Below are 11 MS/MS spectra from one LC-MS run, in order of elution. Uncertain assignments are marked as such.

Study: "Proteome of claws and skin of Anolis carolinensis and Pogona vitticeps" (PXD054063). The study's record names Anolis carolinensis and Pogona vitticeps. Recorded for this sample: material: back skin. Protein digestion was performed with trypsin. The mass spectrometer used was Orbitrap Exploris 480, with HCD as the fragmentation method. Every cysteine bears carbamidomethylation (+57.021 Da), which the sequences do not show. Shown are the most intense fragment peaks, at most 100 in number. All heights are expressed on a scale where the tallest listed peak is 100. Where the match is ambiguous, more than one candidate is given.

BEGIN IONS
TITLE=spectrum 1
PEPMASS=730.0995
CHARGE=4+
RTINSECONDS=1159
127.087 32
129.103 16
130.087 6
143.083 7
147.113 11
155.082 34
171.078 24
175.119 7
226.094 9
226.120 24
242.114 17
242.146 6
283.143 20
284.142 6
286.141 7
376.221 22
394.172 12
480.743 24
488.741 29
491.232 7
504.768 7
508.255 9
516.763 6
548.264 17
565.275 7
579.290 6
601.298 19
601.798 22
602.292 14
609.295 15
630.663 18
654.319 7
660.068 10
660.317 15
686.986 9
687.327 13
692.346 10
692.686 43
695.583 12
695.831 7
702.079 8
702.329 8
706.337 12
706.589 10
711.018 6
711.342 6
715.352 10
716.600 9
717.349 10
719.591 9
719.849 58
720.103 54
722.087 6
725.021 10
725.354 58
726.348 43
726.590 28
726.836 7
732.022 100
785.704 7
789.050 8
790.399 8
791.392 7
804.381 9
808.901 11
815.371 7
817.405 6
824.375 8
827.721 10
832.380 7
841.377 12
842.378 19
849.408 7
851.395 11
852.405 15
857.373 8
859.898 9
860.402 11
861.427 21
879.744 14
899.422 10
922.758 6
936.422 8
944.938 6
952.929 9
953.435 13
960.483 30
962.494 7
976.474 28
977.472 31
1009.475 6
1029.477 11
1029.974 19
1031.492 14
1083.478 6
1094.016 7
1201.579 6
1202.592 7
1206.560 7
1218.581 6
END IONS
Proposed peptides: {"GPAGPQGPAGAP[+15.9949]GP[+15.9949]KGNSGEP[+15.9949]GAP[+15.9949]GNKGDTGAK": "30%", "another sequence or form": "70%"}
Precursor neutral mass: 2916.369 Da
Identified fragments: y1 at 147.113 | y4 at 376.221 | y6 at 548.264 | y10 at 960.483 | y10^2 at 480.743 | y13 at 1201.579 | y13^2 at 601.298 | b2 at 155.082 | b3 at 226.120 | b4 at 283.143 | b6 at 508.255 | b7 at 565.275 | b11 at 861.427 | b13 at 1031.492 | y1-18 at 129.103 | y1-17 at 130.087 | b6-17 at 491.232 | b9-18 at 715.352 | a2 at 127.087 | GAP[+15.9949] internal at 242.114 | y13^2 isotope at 601.798 | y13 isotope at 1202.592

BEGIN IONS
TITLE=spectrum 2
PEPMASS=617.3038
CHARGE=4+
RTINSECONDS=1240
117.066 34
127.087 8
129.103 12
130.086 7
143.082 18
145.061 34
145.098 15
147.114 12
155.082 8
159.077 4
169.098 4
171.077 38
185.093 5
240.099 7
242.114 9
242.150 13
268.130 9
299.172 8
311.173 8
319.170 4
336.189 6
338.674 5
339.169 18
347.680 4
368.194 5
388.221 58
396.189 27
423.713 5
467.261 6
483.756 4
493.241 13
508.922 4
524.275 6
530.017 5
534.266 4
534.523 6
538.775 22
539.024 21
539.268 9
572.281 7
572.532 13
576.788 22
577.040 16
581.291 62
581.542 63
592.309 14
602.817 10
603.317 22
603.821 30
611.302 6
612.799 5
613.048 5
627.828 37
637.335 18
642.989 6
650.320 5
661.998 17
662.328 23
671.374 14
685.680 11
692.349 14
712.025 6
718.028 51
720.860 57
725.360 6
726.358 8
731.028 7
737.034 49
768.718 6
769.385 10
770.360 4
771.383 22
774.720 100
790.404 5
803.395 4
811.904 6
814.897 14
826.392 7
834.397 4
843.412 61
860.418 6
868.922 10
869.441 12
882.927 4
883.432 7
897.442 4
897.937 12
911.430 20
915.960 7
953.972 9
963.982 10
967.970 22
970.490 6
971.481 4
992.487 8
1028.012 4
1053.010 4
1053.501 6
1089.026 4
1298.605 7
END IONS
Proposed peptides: {"GSP[+15.9949]GPAGP[+15.9949]KGSTGEAGRP[+15.9949]GEP[+15.9949]GLP[+15.9949]GAK": "70%", "another sequence or form": "30%"}
Precursor neutral mass: 2465.186 Da
Identified fragments: y1 at 147.114 | y4 at 388.221 | y7 at 671.374 | y7^2 at 336.189 | y10 at 970.490 | y12^2 at 592.309 | y13^2 at 627.828 | y14^2 at 692.349 | y15^2 at 720.860 | y16^2 at 771.383 | y17^2 at 814.897 | y18^2 at 843.412 | y20^2 at 963.982 | y20^3 at 642.989 | y21^2 at 992.487 | y21^3 at 661.998 | y22^2 at 1028.012 | y22^3 at 685.680 | y23^3 at 718.028 | y24^3 at 737.034 | y25^3 at 774.720 | y25^4 at 581.291 | b2 at 145.061 | y1-18 at 129.103 | y1-17 at 130.086 | b3-18 at 240.099 | a2 at 117.066 | precursor-18^4 at 612.799 | precursor-17^4 at 613.048 | GP-28 internal at 127.087 | P[+15.9949]G-28 internal at 143.082 | GP internal at 155.082 | TG internal at 159.077 | PA internal at 169.098 | P[+15.9949]G internal at 171.077 | AGP[+15.9949] internal at 242.114 | P[+15.9949]K internal at 242.150 | P[+15.9949]GP internal at 268.130 | GP[+15.9949]K internal at 299.172 | P[+15.9949]GPA internal at 339.169 | P[+15.9949]GPAG internal at 396.189 | PAGP[+15.9949]K internal at 467.261 | y25^4 isotope at 581.542 | y21^3 isotope at 662.328

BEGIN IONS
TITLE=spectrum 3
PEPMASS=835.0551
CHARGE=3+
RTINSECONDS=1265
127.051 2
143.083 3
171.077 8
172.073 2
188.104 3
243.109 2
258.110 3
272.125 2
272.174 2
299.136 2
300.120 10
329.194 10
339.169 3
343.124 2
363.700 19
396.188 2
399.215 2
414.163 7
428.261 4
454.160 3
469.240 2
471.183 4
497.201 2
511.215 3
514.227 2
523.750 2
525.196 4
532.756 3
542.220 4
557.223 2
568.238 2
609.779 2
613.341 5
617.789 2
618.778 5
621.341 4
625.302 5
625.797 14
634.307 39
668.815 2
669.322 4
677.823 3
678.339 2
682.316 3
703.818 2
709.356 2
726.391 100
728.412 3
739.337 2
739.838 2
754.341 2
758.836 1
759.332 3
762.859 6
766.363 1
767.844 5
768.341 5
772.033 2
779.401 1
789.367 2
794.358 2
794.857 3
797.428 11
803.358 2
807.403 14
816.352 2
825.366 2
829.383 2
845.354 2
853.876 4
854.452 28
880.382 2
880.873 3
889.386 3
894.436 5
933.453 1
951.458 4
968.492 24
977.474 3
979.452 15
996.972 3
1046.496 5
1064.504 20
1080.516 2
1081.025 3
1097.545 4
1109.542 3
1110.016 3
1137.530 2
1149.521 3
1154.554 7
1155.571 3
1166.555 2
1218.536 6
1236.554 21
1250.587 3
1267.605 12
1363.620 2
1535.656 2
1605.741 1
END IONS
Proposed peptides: {"GDP[+15.9949]GPAGPKGEP[+15.9949]GSP[+15.9949]GENGAP[+15.9949]GQVGPR": "70%", "another sequence or form": "30%"}
Precursor neutral mass: 2502.143 Da
Identified fragments: y2 at 272.174 | y3 at 329.194 | y4 at 428.261 | y6 at 613.341 | y7 at 726.391 | y7^2 at 363.700 | y8 at 797.428 | y8^2 at 399.215 | y9 at 854.452 | y10 at 968.492 | y11 at 1097.545 | y12 at 1154.554 | y13 at 1267.605 | y13^2 at 634.307 | y14^2 at 677.823 | y16^2 at 762.859 | y21^2 at 996.972 | y23^2 at 1081.025 | y24^2 at 1109.542 | b4 at 343.124 | b6 at 511.215 | b7 at 568.238 | b11 at 979.452 | b13 at 1149.521 | b14 at 1236.554 | b14^2 at 618.778 | b16^2 at 703.818 | b17 at 1535.656 | b17^2 at 768.341 | b18^2 at 825.366 | b19^2 at 853.876 | b20^2 at 889.386 | y7-17 at 709.356 | y10-17 at 951.458 | y11-17 at 1080.516 | y12-17 at 1137.530 | y13-17 at 1250.587 | y13-18^2 at 625.302 | y13-17^2 at 625.797 | y14-18^2 at 668.815 | y16-17^2 at 754.341 | b14-18 at 1218.536 | b14-18^2 at 609.779 | b17-18^2 at 759.332 | b18-18^2 at 816.352 | b19-17^2 at 845.354 | b20-18^2 at 880.382 | b20-17^2 at 880.873 | a3 at 258.110 | precursor-17^3 at 829.383 | P[+15.9949]G-28 internal at 143.083 | P[+15.9949]G internal at 171.077 | NG internal at 172.073 | NGA internal at 243.109 | P[+15.9949]GQ internal at 299.136 | GEP[+15.9949] internal at 300.120 | P[+15.9949]GPA internal at 339.169 | P[+15.9949]GPAG internal at 396.188 | P[+15.9949]GEN internal at 414.163 | P[+15.9949]GENG internal at 471.183 | P[+15.9949]GENGA internal at 542.220 | P[+15.9949]GSP[+15.9949]GE internal at 557.223

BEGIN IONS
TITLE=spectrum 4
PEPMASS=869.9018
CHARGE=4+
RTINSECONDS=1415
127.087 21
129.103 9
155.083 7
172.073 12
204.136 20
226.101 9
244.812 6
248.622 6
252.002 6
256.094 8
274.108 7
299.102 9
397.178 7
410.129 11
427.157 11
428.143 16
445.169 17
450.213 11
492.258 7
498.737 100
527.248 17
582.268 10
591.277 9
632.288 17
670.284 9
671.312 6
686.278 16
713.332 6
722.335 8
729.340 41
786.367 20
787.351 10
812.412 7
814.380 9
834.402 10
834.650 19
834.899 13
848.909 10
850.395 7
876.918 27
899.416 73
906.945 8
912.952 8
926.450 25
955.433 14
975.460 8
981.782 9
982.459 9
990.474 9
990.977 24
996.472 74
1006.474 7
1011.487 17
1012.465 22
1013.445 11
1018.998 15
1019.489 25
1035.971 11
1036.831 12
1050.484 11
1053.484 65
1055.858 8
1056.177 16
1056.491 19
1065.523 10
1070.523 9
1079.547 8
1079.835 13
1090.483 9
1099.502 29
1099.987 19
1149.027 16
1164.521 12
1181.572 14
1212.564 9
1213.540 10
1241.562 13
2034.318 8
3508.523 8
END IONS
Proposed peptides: {"GNSGEP[+15.9949]GAP[+15.9949]GNKGDTGAKGETGPAGVQGPP[+15.9949]GPP[+15.9949]GEEGK": "35%", "another sequence or form": "65%"}
Precursor neutral mass: 3475.578 Da
Identified fragments: y2 at 204.136 | y6 at 632.288 | y7 at 729.340 | y8 at 786.367 | y9 at 899.416 | y9^2 at 450.213 | y10 at 996.472 | y10^2 at 498.737 | y11 at 1053.484 | y11^2 at 527.248 | y12^2 at 591.277 | y33^3 at 1011.487 | b2 at 172.073 | b5 at 445.169 | b8 at 686.278 | b18^2 at 814.380 | b27^2 at 1212.564 | y1-18 at 129.103 | y12-17 at 1164.521 | y12-18^2 at 582.268 | b4-17 at 299.102 | b5-18 at 427.157 | b5-17 at 428.143 | b25-17^2 at 1090.483 | GP-28 internal at 127.087 | GP internal at 155.083

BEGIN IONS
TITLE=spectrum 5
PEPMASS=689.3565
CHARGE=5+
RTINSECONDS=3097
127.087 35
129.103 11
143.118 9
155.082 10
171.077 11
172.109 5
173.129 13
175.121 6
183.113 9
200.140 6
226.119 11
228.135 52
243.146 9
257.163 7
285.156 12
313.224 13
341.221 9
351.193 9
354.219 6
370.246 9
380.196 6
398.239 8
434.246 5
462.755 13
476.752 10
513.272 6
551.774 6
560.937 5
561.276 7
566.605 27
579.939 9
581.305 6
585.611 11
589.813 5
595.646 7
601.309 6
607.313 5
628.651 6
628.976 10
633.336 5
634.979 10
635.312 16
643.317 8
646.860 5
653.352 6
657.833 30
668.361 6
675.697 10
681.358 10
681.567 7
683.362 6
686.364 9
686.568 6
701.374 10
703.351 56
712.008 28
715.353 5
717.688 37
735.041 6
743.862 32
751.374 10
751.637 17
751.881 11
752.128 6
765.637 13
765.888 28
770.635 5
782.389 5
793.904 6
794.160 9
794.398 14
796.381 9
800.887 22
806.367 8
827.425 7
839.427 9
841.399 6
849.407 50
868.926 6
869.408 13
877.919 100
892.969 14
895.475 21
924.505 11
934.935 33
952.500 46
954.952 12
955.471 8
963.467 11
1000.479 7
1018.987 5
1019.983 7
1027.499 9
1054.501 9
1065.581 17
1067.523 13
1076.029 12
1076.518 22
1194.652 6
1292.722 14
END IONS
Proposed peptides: {"AGVIGPAGNRGATGLPGAK[+43.0058]GPNGDTGRP[+15.9949]GEPGLMGAR": "40%", "another sequence or form": "60%"}
Precursor neutral mass: 3441.746 Da
Identified fragments: y1 at 175.121 | y7 at 701.374 | y7^2 at 351.193 | y10 at 1000.479 | y12^2 at 607.313 | y13^2 at 657.833 | y14^2 at 715.353 | y15^2 at 743.862 | y16^2 at 800.887 | y17^2 at 849.407 | y17^3 at 566.605 | y18^2 at 877.919 | y18^3 at 585.611 | y19^2 at 963.467 | y21^2 at 1027.499 | y22^2 at 1076.029 | y22^3 at 717.688 | b3 at 228.135 | b4 at 341.221 | b5 at 398.239 | b15 at 1292.722 | b15^2 at 646.860 | y18-18^2 at 868.926 | y18-17^2 at 869.408 | y19-17^2 at 954.952 | y21-17^2 at 1018.987 | y22-17^2 at 1067.523 | b14-18^2 at 581.305 | a3 at 200.140 | a4 at 313.224 | a5 at 370.246 | GPA internal at 226.119

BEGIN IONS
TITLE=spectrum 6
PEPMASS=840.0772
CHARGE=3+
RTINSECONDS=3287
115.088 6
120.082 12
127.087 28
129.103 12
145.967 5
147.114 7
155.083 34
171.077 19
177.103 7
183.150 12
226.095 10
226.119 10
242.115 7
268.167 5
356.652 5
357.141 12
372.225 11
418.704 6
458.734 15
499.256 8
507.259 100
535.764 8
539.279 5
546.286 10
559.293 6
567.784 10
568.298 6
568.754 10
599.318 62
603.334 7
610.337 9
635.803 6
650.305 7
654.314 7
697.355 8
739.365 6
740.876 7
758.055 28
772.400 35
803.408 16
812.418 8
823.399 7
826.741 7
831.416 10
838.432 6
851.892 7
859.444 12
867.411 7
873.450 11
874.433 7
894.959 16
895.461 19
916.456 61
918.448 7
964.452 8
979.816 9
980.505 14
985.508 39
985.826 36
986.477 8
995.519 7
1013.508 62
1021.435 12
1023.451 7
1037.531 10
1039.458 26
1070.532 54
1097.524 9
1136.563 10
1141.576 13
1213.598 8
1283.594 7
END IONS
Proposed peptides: {"GADGSNGPTGPAGPIGAAGPP[+15.9949]GFP[+15.9949]GGPGAK": "35%", "another sequence or form": "65%"}
Precursor neutral mass: 2517.210 Da
Identified fragments: y1 at 147.114 | y4 at 372.225 | y7 at 599.318 | y9 at 803.408 | y10 at 916.456 | y10^2 at 458.734 | y11 at 1013.508 | y11^2 at 507.259 | y12 at 1070.532 | y12^2 at 535.764 | y13 at 1141.576 | y23^2 at 980.505 | b13 at 1039.458 | y1-18 at 129.103 | b13-18 at 1021.435 | GP-28 internal at 127.087 | GP internal at 155.083 | P[+15.9949]G internal at 171.077 | GPA internal at 226.119 | GPI internal at 268.167 | imm. F at 120.082

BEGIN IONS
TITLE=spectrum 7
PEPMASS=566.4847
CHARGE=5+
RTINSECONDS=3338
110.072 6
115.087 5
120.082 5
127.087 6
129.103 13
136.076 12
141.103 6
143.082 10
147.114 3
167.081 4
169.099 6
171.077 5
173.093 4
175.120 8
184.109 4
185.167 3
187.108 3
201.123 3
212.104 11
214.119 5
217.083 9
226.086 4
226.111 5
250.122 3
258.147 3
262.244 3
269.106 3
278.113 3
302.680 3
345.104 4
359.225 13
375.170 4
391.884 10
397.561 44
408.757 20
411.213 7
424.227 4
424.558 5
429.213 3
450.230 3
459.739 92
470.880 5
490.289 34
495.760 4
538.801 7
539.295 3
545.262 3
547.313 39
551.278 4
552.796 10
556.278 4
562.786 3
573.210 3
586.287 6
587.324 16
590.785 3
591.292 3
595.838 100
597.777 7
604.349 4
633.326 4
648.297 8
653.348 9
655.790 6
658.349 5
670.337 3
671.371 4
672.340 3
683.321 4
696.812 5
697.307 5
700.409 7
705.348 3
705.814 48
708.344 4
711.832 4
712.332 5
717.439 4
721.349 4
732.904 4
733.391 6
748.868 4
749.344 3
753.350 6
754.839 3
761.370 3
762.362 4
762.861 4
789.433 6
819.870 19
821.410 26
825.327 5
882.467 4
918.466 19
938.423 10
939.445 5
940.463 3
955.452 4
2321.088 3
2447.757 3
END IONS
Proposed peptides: {"TDLNHEN[+0.9840]LKGGDDLDPNYVLSSRVR": "50%", "TDLN[+0.9840]HENLKGGDDLDPNYVLSSRVR": "45%"}
Source protein: Creatine kinase M-type (CKM, A0A6J0T6F6) | Position in protein: 108-132 | Precursor neutral mass: 2827.387 Da
Identified fragments (first sequence): y1 at 175.120 | y5 at 604.349 | y5^2 at 302.680 | y6 at 717.439 | y6^2 at 359.225 | y7^2 at 408.757 | y8^2 at 490.289 | y9^2 at 547.313 | y10^2 at 595.838 | y10^3 at 397.561 | y11^2 at 653.348 | b2 at 217.083 | b7 at 825.327 | b8 at 938.423 | b11^2 at 590.785 | b12^2 at 648.297 | b13^2 at 705.814 | b13^3 at 470.880 | b14^2 at 762.362 | b15^2 at 819.870 | y5-17 at 587.324 | y6-17 at 700.409 | y9-17^2 at 538.801 | b13-18^2 at 696.812 | b13-17^2 at 697.307 | b14-18^2 at 753.350 | PN-28 internal at 184.109 | LS internal at 201.123 | PN internal at 212.104 | NY internal at 278.113 | GGDD internal at 345.104 | PNY internal at 375.170 | imm. H at 110.072 | imm. Y at 136.076 | b11^2 isotope at 591.292 | b14^2 isotope at 762.861

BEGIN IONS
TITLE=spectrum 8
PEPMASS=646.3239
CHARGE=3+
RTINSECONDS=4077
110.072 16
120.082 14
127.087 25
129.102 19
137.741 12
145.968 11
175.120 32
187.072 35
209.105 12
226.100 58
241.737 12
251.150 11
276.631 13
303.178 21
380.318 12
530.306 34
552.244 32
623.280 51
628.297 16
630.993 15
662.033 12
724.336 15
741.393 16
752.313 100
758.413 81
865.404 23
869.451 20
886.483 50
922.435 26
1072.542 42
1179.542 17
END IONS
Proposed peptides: {"HADT[+27.9949]VAELGEQIDNLQR": "85%", "another sequence or form": "15%"}
Formula: C80H129N25O31 | Calculated mass: 1935.9286 Da | Matched intensity: 73% | Backbone bonds with an ion: 11 of 16 | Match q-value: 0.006 | Precursor neutral mass: 1935.950 Da
Identified fragments: y1 at 175.120 | y2 at 303.178 | y4 at 530.306 | y6 at 758.413 | y7 at 886.483 | y9 at 1072.542 | b2 at 209.105 | b5 at 552.244 | b6 at 623.280 | b7 at 752.313 | b8 at 865.404 | b9 at 922.435 | b11 at 1179.542 | y5-17 at 628.297 | y6-17 at 741.393 | y7-17 at 869.451 | AD internal at 187.072 | imm. H at 110.072

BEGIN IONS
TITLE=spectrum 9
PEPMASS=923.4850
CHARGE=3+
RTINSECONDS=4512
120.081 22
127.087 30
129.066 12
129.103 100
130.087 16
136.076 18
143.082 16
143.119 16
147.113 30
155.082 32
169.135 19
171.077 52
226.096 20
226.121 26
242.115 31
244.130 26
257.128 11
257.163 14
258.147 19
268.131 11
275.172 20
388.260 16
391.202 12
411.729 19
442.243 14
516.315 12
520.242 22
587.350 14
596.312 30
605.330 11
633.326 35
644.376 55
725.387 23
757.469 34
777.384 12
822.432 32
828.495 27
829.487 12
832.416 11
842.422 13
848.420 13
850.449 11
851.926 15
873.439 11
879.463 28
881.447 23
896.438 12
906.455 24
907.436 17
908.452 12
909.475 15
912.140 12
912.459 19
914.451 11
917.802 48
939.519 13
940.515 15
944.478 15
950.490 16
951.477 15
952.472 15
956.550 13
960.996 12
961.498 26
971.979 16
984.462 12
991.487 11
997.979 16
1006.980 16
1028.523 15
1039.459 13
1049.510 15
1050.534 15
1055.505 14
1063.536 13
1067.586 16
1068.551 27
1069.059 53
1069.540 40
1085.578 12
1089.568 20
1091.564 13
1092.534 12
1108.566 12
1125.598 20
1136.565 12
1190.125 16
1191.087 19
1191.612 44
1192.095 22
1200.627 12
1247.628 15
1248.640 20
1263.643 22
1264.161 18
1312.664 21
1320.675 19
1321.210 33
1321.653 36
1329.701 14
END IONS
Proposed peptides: {"KDFEISQLQSKIEDEQALGAQLQK plus a sodium ion in place of a proton (+21.982 Da), site not determined": "90%"}
Precursor neutral mass: 2767.433 Da
Identified fragments: y1 at 147.113 | y2 at 275.172 | y3 at 388.260 | y4 at 516.315 | y5 at 587.350 | y6 at 644.376 | y7 at 757.469 | y8 at 828.495 | y9 at 956.550 | y11 at 1200.627 | y17^2 at 960.996 | y19^2 at 1068.551 | y23^2 at 1320.675 | b2 at 244.130 | b3 at 391.202 | b4 at 520.242 | b5 at 633.326 | b7 at 848.420 | b8 at 961.498 | b9 at 1089.568 | b14^2 at 842.422 | b21^2 at 1191.087 | b22^2 at 1247.628 | y1-18 at 129.103 | y1-17 at 130.087 | y2-18 at 257.163 | y2-17 at 258.147 | y9-17 at 939.519 | y10-18 at 1067.586 | b2-18 at 226.121 | b8-17 at 944.478 | b17-17^2 at 997.979 | a5 at 605.330 | precursor-17^3 at 917.802 | GAQ internal at 257.128 | imm. F at 120.081 | y9-17 isotope at 940.515 | y19^2 isotope at 1069.059

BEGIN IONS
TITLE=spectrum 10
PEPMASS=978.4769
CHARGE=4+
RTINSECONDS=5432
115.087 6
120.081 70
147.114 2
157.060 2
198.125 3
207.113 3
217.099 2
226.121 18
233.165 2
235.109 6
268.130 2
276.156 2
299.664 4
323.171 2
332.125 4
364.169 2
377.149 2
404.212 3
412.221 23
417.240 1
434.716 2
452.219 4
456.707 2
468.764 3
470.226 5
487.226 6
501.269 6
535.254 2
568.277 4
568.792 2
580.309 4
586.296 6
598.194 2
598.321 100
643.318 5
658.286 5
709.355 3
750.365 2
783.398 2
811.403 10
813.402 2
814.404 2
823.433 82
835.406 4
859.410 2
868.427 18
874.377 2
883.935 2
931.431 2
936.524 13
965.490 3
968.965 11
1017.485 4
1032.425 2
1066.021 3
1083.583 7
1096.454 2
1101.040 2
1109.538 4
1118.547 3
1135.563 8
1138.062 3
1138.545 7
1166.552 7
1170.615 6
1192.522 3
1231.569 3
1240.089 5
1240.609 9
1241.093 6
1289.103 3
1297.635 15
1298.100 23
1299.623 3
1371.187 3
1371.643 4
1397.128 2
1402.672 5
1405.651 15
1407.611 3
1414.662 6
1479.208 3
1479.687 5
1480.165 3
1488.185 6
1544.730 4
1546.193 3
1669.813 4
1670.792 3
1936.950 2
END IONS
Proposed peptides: {"GRTGDVGPAGPP[+15.9949]GPP[+15.9949]GPP[+15.9949]GPP[+15.9949]GPPSGGFDFSFLPQPPQEK": "65%", "GRTGDVGPAGPP[+15.9949]GP[+15.9949]PGPP[+15.9949]GPP[+15.9949]GPPSGGFDFSFLPQPPQEK": "5%", "another sequence or form": "30%"}
Precursor neutral mass: 3909.878 Da
Identified fragments (first sequence): y1 at 147.114 | y2 at 276.156 | y3 at 404.212 | y4 at 501.269 | y5 at 598.321 | y5^2 at 299.664 | y7 at 823.433 | y7^2 at 412.221 | y8 at 936.524 | y8^2 at 468.764 | y9 at 1083.583 | y10 at 1170.615 | b5 at 487.226 | b6 at 586.296 | b7 at 643.318 | b9 at 811.403 | b10 at 868.427 | b10^2 at 434.716 | b11 at 965.490 | b13 at 1135.563 | b13^2 at 568.277 | b16 at 1402.672 | b17^2 at 750.365 | b19 at 1669.813 | b19^2 at 835.406 | b20^2 at 883.935 | b22 at 1936.950 | b22^2 at 968.965 | b23^2 at 1017.485 | b24^2 at 1066.021 | b25^2 at 1109.538 | b26^2 at 1138.062 | b27^2 at 1166.552 | b28^2 at 1240.089 | b31^2 at 1414.662 | b32^2 at 1488.185 | b33^2 at 1544.730 | y5-18 at 580.309 | y6-17 at 709.355 | b5-18^2 at 235.109 | b21-18^2 at 931.431 | b28-17^2 at 1231.569 | b29-17^2 at 1289.103 | b31-18^2 at 1405.651 | b32-17^2 at 1479.687 | PQ-28 internal at 198.125 | PQ internal at 226.121 | GPP[+15.9949] internal at 268.130 | PQP internal at 323.171 | GGFD internal at 377.149 | PP[+15.9949]GPP[+15.9949]G internal at 535.254 | imm. F at 120.081

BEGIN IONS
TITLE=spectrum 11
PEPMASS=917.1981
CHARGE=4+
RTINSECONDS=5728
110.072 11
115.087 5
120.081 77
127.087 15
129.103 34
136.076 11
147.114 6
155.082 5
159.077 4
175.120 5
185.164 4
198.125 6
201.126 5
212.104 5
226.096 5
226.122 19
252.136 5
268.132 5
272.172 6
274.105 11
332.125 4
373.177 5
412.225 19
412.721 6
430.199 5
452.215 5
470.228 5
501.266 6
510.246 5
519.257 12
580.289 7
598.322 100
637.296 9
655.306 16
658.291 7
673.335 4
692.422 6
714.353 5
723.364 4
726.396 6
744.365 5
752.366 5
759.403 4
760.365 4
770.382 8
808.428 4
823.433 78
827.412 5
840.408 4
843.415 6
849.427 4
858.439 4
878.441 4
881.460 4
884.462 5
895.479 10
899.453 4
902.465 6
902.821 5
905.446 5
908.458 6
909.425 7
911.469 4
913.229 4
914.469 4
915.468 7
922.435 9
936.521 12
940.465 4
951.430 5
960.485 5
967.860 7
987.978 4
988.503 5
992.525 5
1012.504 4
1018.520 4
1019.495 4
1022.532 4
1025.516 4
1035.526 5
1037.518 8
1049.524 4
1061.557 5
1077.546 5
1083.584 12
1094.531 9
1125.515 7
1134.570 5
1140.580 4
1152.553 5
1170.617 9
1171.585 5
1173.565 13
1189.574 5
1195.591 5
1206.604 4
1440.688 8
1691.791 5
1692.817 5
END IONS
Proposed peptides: {"TGDVGPAGPP[+15.9949]GPPGPP[+15.9949]GPPGPPSGGFDFSFLPQPPQEK": "25%", "TGDVGPAGPP[+15.9949]GPPGPPGPP[+15.9949]GPPSGGFDFSFLPQPPQEK": "5%", "another sequence or form": "70%"}
Precursor neutral mass: 3664.763 Da
Identified fragments (first sequence): y1 at 147.114 | y4 at 501.266 | y5 at 598.322 | y6 at 726.396 | y7 at 823.433 | y7^2 at 412.225 | y8 at 936.521 | y9 at 1083.584 | y10 at 1170.617 | y18^2 at 987.978 | b2 at 159.077 | b3 at 274.105 | b4 at 373.177 | b5 at 430.199 | b8 at 655.306 | b9 at 752.366 | b11 at 922.435 | b12 at 1019.495 | b14 at 1173.565 | b17 at 1440.688 | b20 at 1691.791 | y1-18 at 129.103 | y23-18^2 at 1189.574 | b8-18 at 637.296 | GP-28 internal at 127.087 | GP internal at 155.082 | PQ-28 internal at 198.125 | PQ internal at 226.122 | GPP internal at 252.136 | GPP[+15.9949] internal at 268.132 | PPQE internal at 452.215 | PP[+15.9949]GPPG internal at 519.257 | imm. F at 120.081